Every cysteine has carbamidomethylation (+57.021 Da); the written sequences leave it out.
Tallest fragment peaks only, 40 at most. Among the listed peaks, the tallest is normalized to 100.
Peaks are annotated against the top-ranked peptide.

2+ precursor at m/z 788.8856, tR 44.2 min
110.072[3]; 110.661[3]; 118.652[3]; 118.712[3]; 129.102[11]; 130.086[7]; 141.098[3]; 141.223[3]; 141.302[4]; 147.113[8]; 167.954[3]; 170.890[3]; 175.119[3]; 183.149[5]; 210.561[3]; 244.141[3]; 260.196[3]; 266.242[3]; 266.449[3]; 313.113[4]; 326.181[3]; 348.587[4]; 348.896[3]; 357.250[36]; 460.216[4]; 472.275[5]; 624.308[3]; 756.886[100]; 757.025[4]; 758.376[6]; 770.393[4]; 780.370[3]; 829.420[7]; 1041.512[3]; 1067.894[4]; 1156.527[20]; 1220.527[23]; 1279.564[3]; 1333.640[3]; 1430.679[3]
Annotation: 756.89 p-CH4SO^2, 357.25 y3, 1220.53 b11, 1156.53 b11-CH4SO, 129.10 y1-H2O, 147.11 y1, 829.42 b8, 130.09 y1-NH3, 758.38 b7, 472.28 y4, 460.22 b4, 260.20 y2, 1333.64 y12, 1430.68 b13, 244.14 b2, 780.37 p-NH3^2
Likeliest peptide: SRSENLAAM(+15.99)EDPLK
P(correct): 99%
Alternative assignments: n/a
Modified residues: oxidation on M9; Monoisotopic mass: 1575.7563 Da; Bond coverage: 8 of 13; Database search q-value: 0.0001; Protein match: ATP-dependent Clp protease proteolytic subunit (AXG93_154s1140, A0A176VID4); Taxon: Marchantia polymorpha; Precursor neutral mass: 1575.757 Da

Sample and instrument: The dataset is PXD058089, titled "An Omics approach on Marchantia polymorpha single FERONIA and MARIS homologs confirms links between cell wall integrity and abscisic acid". The biological material was derived from Marchantia polymorpha. Recorded for this sample: run type: fraction series; material: thallus with rhizoids; pooled conditions: Tak-1, Tak-2, Mpfer-1, Mpmri-1; extract: strong cation exchange fractionation; fraction: SCX fraction 8. Proteins were digested with trypsin. Fragmentation by HCD; spectra measured on Q Exactive Plus.